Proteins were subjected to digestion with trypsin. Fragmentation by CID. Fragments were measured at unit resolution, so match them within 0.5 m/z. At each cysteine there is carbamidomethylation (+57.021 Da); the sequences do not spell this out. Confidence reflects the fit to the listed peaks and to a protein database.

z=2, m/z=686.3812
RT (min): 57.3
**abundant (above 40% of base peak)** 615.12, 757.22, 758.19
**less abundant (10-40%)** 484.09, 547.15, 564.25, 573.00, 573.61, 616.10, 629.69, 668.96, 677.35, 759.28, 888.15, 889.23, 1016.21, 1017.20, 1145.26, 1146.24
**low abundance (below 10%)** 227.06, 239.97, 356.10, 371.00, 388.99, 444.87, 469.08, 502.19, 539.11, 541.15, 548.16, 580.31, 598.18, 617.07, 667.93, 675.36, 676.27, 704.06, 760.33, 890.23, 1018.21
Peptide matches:
1. ILEQMPISALEK, probability 99%
Chemical formula: C61H106N14O19S; Theoretical neutral mass: 1370.7479 Da; Error: -0.1 ppm; Bonds covered: 7 of 11; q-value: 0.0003; Neutral mass: 1370.748 Da; Order not fixed by the main ion series: P6-I7, S8-A9, L10-K12
Fragment matches:
227.06 → b2
356.10 → b3
371.00 → y3-H2O
388.99 → y3
444.87 → y8(2+)
484.09 → b4
547.15 → y5
548.16 → y5 iso1
564.25 → y10-H2O(2+)
573.00 → y10(2+)
598.18 → b5-NH3
615.12 → b5
616.10 → b5 iso1
629.69 → y11(2+)
677.35 → precursor-H2O(2+)
757.22 → y7
758.19 → y7 iso1
888.15 → y8
889.23 → y8 iso1
1016.21 → y9
1017.20 → y9 iso1
1145.26 → y10
1146.24 → y10 iso1